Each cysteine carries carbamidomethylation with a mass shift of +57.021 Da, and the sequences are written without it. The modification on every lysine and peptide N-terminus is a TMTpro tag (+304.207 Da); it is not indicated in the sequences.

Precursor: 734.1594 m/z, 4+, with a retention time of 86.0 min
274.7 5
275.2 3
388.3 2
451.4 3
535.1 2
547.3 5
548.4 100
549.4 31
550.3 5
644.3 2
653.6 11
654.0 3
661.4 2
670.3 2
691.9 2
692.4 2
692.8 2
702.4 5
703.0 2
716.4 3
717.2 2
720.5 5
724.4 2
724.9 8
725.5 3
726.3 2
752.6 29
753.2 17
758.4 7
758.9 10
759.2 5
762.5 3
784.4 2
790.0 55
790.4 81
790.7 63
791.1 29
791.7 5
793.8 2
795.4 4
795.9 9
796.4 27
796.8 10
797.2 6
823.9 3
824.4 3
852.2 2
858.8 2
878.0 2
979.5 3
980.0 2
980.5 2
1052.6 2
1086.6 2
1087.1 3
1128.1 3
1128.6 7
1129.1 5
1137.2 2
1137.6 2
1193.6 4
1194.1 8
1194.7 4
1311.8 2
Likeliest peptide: FSMPGFKGEGPDVDVTLPK [firm, 99%]
Modified residues: only the fixed ones | Chemical formula: C116[13C]21H216N24[15N]6O37S | Precursor mass error: -3.6 ppm | Backbone bonds with an ion: 9 of 18 | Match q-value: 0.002 | Protein: Neuroblast differentiation-associated protein AHNAK (AHNAK, Q09666) | Species: Homo sapiens | Neutral mass: 2932.608 Da
Peak identities:
274.7 5 y2²⁺
275.2 3 none
388.3 2 none
451.4 3 y1
535.1 2 none
547.3 5 none
548.4 100 y2
549.4 31 y2 13C
550.3 5 none
644.3 2 none
653.6 11 none
654.0 3 none
661.4 2 y3
670.3 2 none
691.9 2 none
692.4 2 none
692.8 2 none
702.4 5 b7²⁺
703.0 2 none
716.4 3 none
717.2 2 none
720.5 5 none
724.4 2 none
724.9 8 none
725.5 3 none
726.3 2 none
752.6 29 none
753.2 17 none
758.4 7 none
758.9 10 none
759.2 5 none
762.5 3 y4
784.4 2 none
790.0 55 none
790.4 81 none
790.7 63 none
791.1 29 none
791.7 5 none
793.8 2 none
795.4 4 none
795.9 9 b9²⁺
796.4 27 a5
796.8 10 none
797.2 6 none
823.9 3 b10²⁺
824.4 3 b5
852.2 2 none
858.8 2 none
878.0 2 none
979.5 3 b13²⁺
980.0 2 none
980.5 2 none
1052.6 2 none
1086.6 2 none
1087.1 3 none
1128.1 3 none
1128.6 7 none
1129.1 5 none
1137.2 2 none
1137.6 2 none
1193.6 4 none
1194.1 8 b17²⁺
1194.7 4 none
1311.8 2 none

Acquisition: Origin (species): Homo sapiens. Recorded for this sample: material: cultured cells; mixed conditions: mesothelioma patient-derived cell lines 7T, 8T, 13T and healthy primary control cells. Digest: trypsin. Fragment spectra were generated by CID and measured on Orbitrap Fusion Lumos. Expect fragment mass errors of up to 0.5 m/z.